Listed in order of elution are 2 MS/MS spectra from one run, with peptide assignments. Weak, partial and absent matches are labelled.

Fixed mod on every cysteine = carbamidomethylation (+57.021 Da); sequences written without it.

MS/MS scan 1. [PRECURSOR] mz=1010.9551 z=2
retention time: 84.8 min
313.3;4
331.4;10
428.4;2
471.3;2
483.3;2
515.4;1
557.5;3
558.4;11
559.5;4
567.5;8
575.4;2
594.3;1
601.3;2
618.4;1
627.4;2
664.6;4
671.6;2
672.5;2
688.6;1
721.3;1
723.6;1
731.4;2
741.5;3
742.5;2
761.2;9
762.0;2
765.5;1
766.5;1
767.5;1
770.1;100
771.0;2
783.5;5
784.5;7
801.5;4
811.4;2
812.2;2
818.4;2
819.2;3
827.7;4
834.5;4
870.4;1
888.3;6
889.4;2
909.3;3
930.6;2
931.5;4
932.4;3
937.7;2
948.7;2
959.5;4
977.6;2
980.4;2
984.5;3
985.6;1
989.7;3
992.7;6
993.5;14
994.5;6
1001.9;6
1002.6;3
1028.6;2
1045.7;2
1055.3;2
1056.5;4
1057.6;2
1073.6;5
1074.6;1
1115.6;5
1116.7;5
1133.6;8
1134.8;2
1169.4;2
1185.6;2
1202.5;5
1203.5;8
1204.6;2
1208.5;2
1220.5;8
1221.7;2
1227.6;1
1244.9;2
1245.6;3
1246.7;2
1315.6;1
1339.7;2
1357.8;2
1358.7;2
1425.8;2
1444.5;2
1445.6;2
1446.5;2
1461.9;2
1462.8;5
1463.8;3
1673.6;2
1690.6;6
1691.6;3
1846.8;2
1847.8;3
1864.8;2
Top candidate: FGYDYIEANFPEEDRR (99%)
Bonds covered: 7 of 15
Labelled peaks: y2+ at 331.4, y4+ at 575.4, y6+ at 801.5, y9+ at 1133.6, y9++ at 567.5, y12++ at 770.1, b7+ at 888.3, b8+ at 959.5, b9+ at 1073.6, b10+ at 1220.5, b14+ at 1690.6, y2-H2O+ at 313.3, y6-H2O+ at 783.5, y6-NH3+ at 784.5, y9-H2O+ at 1115.6, y9-NH3+ at 1116.7, y10-NH3+ at 1245.6, y12-H2O++ at 761.2, b6-H2O+ at 741.5, b9-NH3+ at 1056.5, b10-H2O+ at 1202.5, b10-NH3+ at 1203.5, y4-NH3+ or y9-H2O++ at 558.4, prec-H2O++ at 1001.9, b6-H2O+ isotope at 742.5, b7+ isotope at 889.4, b9-NH3+ isotope at 1057.6, b9+ isotope at 1074.6, y9+ isotope at 1134.8, b10-NH3+ isotope at 1204.6, b10+ isotope at 1221.7, y10-NH3+ isotope at 1246.7, b14+ isotope at 1691.6

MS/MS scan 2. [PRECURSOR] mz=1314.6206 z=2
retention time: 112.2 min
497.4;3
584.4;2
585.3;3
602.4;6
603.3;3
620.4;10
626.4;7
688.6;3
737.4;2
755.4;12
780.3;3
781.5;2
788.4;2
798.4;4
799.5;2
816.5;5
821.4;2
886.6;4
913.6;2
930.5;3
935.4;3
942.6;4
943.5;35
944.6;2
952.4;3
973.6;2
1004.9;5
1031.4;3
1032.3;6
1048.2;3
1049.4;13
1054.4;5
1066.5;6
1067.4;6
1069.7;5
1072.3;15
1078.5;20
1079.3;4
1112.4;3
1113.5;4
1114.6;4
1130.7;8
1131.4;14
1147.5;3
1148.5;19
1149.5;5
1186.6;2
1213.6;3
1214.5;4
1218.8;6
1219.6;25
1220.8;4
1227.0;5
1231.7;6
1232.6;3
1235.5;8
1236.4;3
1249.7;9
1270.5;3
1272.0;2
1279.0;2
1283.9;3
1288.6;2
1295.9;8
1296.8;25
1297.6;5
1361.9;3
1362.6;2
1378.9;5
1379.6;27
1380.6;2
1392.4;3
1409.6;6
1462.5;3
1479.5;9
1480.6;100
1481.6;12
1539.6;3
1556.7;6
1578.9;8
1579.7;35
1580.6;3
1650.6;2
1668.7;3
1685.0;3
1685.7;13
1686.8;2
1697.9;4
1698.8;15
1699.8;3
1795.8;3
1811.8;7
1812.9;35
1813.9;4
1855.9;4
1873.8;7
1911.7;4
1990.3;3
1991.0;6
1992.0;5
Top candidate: unknown

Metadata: The sample was taken from Saccharomyces cerevisiae. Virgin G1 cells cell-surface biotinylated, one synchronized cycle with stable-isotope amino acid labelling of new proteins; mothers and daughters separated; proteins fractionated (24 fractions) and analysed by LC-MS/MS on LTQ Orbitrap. Recorded for this sample: run type: fraction series; material: mother cells; time: one synchronized cell cycle from virgin G1 cells; fraction: 3. The peptides come from proteins digested with trypsin. MS instrument: LTQ Orbitrap. Fragment masses are of low resolution, good to about 0.5 m/z.